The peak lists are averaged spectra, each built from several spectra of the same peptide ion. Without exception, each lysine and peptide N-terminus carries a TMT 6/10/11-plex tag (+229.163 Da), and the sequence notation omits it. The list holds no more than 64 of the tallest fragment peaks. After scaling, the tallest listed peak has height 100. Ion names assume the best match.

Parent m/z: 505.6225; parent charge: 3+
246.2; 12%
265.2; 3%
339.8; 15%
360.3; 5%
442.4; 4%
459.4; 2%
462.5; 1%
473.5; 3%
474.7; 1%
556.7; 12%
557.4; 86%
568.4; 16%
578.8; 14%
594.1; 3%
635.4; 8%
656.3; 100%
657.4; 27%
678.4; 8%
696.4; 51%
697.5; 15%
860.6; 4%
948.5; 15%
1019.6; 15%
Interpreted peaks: 246.2 (y2), 339.8 (y6-H2O++), 442.4 (b2), 557.4 (b3), 578.8 (b8++), 594.1 (y10++), 635.4 (b9++), 656.3 (b4), 657.4 (b4 M+1), 678.4 (y6-H2O), 696.4 (y6), 697.5 (y6 M+1), 948.5 (b6), 1019.6 (b7)
Ranking:
1. VLDVYEAHLAR (99%)
Modified residues: only the fixed ones
Calculated monoisotopic mass: 1513.8456 Da
Explained intensity: 89%
Source protein: Glutathione S-transferase 3 (GST3, P04907)
Species: Zea mays

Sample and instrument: Sample origin: Zea mays. These are CID spectra. Expect fragment mass errors of up to 0.5 m/z.